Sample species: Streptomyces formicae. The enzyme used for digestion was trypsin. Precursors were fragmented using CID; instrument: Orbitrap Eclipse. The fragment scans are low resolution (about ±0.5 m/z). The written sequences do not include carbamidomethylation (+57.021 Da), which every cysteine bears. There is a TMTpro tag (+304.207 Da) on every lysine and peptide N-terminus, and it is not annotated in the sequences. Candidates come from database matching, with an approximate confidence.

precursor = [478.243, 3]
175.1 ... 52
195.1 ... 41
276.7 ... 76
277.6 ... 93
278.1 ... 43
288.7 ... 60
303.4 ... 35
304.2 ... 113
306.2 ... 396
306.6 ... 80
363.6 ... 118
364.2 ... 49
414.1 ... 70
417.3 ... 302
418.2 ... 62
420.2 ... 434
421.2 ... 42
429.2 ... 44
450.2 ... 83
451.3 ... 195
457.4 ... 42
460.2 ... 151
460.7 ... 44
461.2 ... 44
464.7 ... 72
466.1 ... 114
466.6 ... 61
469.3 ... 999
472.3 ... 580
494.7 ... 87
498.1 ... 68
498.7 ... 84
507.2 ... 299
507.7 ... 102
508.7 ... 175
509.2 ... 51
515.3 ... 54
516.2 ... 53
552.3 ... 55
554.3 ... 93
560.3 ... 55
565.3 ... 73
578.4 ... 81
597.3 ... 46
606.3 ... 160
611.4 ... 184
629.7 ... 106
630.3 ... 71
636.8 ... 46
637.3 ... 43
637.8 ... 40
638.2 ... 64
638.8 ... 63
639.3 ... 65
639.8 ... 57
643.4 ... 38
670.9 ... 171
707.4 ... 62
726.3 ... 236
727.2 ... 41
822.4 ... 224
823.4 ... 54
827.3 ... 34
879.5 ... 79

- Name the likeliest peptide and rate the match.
  DWTDGHLER
Reliability: almost certain, 99%
Also possible: -

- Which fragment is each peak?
  - 175.1: y1 +R
- 304.2: y2 +E
- 417.3: y3 +L
- 554.3: y4 +H
- 277.6: y4++
- 611.4: y5 +G
- 306.2: y5++
- 726.3: y6 +D
- 363.6: y6++
- 827.3: y7 +T
- 507.2: y8++ +W
- 420.2: b1 +D
- 606.3: b2 +W
- 707.4: b3 +T
- 822.4: b4 +D
- 879.5: b5 +G
- 508.7: b6++ +H
- 565.3: b7++ +L
- 629.7: b8++ +E
- 578.4: a2
- 472.3: prec-H2O+++
- 418.2: y3 13C
- 421.2: b1 13C
- 727.2: y6 13C
- 823.4: b4 13C

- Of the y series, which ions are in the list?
  y1, y2, y3, y4, y5, y6, y7 and y8.

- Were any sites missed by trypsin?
  The peptide contains none.

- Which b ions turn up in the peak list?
  b1, b2, b3, b4, b5, b6, b7 and b8.

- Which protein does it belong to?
  Transcriptional regulator, MarR family (KY5_4955, A0A291QEU4), residues 21 to 29.